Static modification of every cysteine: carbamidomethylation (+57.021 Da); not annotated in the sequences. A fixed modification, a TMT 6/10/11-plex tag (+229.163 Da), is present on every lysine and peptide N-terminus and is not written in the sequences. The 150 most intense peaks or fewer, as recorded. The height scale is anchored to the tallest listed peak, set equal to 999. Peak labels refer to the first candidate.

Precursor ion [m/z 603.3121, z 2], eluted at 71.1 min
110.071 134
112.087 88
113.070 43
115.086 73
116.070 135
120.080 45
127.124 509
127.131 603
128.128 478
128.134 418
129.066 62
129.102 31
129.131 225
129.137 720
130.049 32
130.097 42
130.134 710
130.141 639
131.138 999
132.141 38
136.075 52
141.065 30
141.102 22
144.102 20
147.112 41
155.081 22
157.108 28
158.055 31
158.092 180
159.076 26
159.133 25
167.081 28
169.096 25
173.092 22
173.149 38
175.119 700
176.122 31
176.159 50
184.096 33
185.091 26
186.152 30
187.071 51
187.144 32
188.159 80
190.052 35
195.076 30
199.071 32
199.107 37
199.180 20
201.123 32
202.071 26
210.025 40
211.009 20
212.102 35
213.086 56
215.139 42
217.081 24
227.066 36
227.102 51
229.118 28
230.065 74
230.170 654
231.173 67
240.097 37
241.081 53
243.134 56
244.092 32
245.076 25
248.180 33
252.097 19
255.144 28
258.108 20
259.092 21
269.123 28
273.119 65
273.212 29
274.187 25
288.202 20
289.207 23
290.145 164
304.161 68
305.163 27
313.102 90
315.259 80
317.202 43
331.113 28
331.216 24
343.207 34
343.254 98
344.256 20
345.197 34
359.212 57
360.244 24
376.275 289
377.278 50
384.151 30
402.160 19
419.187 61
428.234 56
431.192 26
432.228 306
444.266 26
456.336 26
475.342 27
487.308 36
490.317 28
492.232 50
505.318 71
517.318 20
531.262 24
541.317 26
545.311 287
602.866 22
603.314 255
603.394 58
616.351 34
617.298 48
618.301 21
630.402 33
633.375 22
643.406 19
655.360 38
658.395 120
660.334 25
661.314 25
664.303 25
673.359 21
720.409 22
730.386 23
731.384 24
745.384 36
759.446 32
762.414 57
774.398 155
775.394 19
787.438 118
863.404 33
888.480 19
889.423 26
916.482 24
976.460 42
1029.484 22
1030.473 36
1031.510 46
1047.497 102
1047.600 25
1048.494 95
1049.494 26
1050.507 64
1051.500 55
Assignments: 112.087 -> imm R-NH3, 127.124 -> reporter, 127.131 -> reporter, 128.128 -> reporter, 128.134 -> reporter, 129.131 -> reporter, 129.137 -> reporter, 130.134 -> reporter, 130.141 -> reporter, 131.138 -> reporter, 132.141 -> reporter M+1, 157.108 -> y1-H2O, 158.092 -> y1-NH3, 175.119 -> y1, 176.122 -> y1 M+1, 230.170 -> intact tag, 231.173 -> intact tag M+1, 273.119 -> y2-NH3, 289.207 -> a1, 290.145 -> y2, 317.202 -> b1, 402.160 -> y3-NH3, 419.187 -> y3, 432.228 -> b2, 517.318 -> a3, 545.311 -> b3, 603.314 -> p 2+, 630.402 -> a4, 658.395 -> b4, 661.314 -> y5, 759.446 -> a5, 774.398 -> y6, 787.438 -> b5, 888.480 -> a6, 889.423 -> y7, 916.482 -> b6, 1031.510 -> b7
Suggested sequence: SDLLEEDR
Posterior probability: 0.99
PTMs: only the fixed ones | Molecular formula: C47[13C]4H85N12[15N]O20 | Monoisotopic mass: 1204.6138 Da | Bond coverage: 7 of 7 | Protein match: Ras-related protein Rab-24 (RAB24, Q969Q5) | Position in protein: 122-129 | Taxon: Homo sapiens | Observed mass: 1204.610 Da

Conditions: Source species: Homo sapiens. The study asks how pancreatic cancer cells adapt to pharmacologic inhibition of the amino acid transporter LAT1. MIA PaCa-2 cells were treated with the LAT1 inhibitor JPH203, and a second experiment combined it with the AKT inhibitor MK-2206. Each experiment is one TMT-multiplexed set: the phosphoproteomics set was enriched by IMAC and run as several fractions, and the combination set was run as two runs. Sample details: strain: MIA PaCa-2; material: cells. Peptides were produced with trypsin as the protease. The mass spectrometer used for acquisition was Q Exactive.